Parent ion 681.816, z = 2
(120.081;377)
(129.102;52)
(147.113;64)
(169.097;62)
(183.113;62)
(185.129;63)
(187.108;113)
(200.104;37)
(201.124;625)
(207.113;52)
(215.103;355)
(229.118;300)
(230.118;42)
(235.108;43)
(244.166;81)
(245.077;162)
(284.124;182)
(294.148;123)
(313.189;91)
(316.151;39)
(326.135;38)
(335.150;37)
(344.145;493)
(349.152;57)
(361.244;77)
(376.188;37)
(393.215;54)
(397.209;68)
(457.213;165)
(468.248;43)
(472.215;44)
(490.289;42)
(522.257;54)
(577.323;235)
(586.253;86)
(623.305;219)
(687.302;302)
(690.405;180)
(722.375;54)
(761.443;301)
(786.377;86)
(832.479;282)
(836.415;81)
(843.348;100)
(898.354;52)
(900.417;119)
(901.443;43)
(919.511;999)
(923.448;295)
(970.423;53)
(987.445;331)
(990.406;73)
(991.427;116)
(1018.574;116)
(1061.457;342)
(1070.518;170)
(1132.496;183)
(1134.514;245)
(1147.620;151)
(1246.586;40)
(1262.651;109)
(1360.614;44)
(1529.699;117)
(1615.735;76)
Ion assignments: 120.081 is F immonium, 129.102 is y(1)-H2O+, 147.113 is y(1)+, 201.124 is a(2)+, 229.118 is b(2)+, 294.148 is y(2)+, 335.150 is y(5)-H2O++, 349.152 is int(FSN), 376.188 is b(3)+, 393.215 is y(3)-CH4SO+, 457.213 is y(3)+, 522.257 is y(4)-CH4SO+, 586.253 is y(4)+, 623.305 is y(5)-CH4SO+, 687.302 is y(5)+, 722.375 is y(6)-CH4SO+, 786.377 is y(6)+, 836.415 is y(7)-CH4SO+, 900.417 is y(7)+, 923.448 is y(8)-CH4SO+, 970.423 is y(8)-NH3+, 987.445 is y(8)+, 1070.518 is y(9)-CH4SO+, 1134.514 is y(9)+
Potential peptides: {"DLFSNVTEYM[+15.9949]K": "99%"}
Mods: oxidation on M10; Theoretical neutral mass: 1361.6173 Da; Backbone bonds with an ion: 9 of 10; Species: Trichoplusia ni; Neutral mass: 1361.617 Da; Stretches of unproven order: D1-L2

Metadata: Organisms in this study: Spodoptera frugiperda and Trichoplusia ni. Experimental condition: strain: High Five; material: cells; extract: tryptic peptides, high pH reversed-phase prefractionated; method: MaxQuant Andromeda peak list, HCD FTMS. Proteolysis was carried out with trypsin. These are deconvoluted peaks, so an ion of higher charge, the precursor included, can appear at its 1+ m/z.